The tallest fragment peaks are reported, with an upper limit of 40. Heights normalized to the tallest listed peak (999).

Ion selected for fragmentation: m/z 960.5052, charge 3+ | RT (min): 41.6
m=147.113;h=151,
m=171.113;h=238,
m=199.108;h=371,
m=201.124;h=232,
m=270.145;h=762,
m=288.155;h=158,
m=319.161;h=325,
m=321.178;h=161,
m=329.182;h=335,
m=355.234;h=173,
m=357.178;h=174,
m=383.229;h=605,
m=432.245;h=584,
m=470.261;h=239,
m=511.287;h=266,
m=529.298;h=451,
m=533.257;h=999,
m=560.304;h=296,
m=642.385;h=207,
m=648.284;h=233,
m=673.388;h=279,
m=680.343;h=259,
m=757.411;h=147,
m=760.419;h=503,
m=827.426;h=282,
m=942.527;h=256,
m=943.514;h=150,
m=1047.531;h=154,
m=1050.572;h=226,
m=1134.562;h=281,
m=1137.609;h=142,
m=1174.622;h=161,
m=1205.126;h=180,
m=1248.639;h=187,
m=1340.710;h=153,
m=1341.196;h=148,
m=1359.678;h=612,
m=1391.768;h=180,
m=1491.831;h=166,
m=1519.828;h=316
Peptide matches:
#1 TPALSPQRPLTTQQPQSGTLKDPDSSK via the M+1 peak [90%]
Modified residues: none
Elemental formula: C122H204N36O44
Theoretical neutral mass: 2877.4832 Da
Bonds covered: 12 of 26
From protein: Synapsin-2 (SYN2, Q92777)
Protein's organism: Homo sapiens
Observed mass: 2878.494 Da (M+1 peak)
Order taken from the database: T1-P2, P6-Q13, P15-Q16, G18-K21, P23-D24
Peaks accounted for: {"147.113": "y1", "171.113": "a2", "199.108": "b2", "201.124": "int. LS", "270.145": "b3", "321.178": "y3", "355.234": "a4", "383.229": "b4", "470.261": "b5", "533.257": "y5", "648.284": "y6", "680.343": "y13++", "760.419": "b14++", "1047.531": "y10", "1134.562": "y11", "1205.126": "y22++", "1248.639": "y23++", "1340.710": "y25++", "1359.678": "y13", "1391.768": "b13", "1491.831": "a14", "1519.828": "b14"}

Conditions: Organism of origin: Homo sapiens. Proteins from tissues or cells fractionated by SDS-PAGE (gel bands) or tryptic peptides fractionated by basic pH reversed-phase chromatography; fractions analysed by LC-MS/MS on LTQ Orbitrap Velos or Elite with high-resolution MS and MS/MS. Sample conditions: clinical group: histologically normal; time: adult; material: frontal cortex; extract: basic reversed-phase peptide fractionation; method: basic reversed-phase fractionation, LTQ Orbitrap Elite; fraction: 03. Proteolysis: trypsin. Fragmentation: HCD.